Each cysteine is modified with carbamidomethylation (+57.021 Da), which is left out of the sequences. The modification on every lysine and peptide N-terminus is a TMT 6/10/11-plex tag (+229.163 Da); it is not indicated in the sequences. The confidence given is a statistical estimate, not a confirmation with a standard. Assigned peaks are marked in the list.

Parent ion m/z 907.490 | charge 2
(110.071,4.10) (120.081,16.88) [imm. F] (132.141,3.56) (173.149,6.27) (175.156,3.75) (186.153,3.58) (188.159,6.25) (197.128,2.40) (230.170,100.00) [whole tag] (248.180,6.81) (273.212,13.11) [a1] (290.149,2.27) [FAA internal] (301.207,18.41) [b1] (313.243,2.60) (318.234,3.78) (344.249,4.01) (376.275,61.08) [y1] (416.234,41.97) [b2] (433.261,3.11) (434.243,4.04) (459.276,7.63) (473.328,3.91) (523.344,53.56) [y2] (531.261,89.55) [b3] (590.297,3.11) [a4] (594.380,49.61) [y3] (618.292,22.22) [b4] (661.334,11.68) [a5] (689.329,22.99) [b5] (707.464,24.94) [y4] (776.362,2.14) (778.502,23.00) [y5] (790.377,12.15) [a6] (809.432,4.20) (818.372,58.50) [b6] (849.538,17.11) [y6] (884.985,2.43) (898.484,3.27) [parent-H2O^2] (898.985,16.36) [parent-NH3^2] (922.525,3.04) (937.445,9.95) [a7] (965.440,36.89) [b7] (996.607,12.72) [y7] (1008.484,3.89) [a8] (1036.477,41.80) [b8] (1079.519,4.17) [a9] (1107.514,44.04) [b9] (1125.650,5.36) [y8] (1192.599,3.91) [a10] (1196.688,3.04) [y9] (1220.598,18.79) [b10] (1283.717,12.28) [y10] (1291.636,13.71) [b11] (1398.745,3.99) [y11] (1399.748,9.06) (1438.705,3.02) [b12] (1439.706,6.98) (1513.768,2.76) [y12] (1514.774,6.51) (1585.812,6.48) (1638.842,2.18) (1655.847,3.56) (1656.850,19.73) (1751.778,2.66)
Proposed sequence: ADDSAEFAALAFK, very high, 99%
PTMs: only the fixed ones
Monoisotopic mass: 1812.9664 Da
Matched intensity: 87%
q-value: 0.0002

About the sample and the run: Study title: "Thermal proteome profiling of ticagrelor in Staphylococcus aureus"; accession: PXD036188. The origin of the sample is Staphylococcus aureus. Conditions of this sample: tmt mix: ticagrelor doses and temperatures (2D thermal proteome profiling). Enzyme used for proteolysis: trypsin. Spectra were acquired on Q Exactive.